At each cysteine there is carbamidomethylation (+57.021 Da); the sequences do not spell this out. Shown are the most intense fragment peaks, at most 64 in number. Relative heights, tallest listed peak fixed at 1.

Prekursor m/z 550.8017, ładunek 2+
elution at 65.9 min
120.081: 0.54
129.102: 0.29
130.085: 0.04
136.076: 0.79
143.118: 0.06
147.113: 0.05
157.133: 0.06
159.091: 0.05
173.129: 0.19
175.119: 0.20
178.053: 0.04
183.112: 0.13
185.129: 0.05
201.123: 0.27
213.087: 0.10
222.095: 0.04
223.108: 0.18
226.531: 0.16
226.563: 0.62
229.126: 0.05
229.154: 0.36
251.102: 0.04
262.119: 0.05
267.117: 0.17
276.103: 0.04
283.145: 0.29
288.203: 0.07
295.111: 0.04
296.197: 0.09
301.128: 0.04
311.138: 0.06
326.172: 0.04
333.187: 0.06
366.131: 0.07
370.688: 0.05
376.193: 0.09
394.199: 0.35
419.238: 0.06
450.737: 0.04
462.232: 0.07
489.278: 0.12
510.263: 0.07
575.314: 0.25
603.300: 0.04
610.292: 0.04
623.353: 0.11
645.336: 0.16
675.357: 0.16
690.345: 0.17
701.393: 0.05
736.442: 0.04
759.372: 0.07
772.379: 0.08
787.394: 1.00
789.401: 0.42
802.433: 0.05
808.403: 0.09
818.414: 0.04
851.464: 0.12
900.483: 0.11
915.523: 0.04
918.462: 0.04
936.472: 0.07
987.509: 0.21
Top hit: ISLPDLESAR
Confidence: 0.99
Alternative assignments: nothing close
Molecular formula: C47H81N13O17
Error: +1.4 ppm
Explained intensity: 34%
Cleavages seen: 8 of 9
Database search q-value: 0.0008
From protein: 4-hydroxy-3-methylbut-2-en-1-yl diphosphate synthase (flavodoxin) (ispG, H9UCY4)
Measured neutral mass: 1099.589 Da
Residues the ladder does not order: S8-A9
Marked peaks:
* 787.39 = y7
* 394.20 = y7++
* 201.12 = b2
* 575.31 = y5
* 987.51 = y9
* 175.12 = y1
* 173.13 = a2
* 690.35 = y6
* 183.11 = b2-H2O
* 900.48 = y8
* 296.20 = b3-H2O
* 462.23 = y4
* 333.19 = y3
* 229.13 = y2-NH3
* 326.17 = internal-LPD
* 450.74 = y8++

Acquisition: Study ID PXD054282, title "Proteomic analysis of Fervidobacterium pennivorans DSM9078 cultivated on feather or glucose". Source species: Fervidobacterium pennivorans DSM 9078. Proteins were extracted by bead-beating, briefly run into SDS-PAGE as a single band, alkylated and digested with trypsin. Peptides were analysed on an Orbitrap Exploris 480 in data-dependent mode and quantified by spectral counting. Recorded for this sample: strain: DSM 9078; genome: CP003260. The proteins were cleaved with trypsin. Instrument of acquisition: Orbitrap Exploris 480.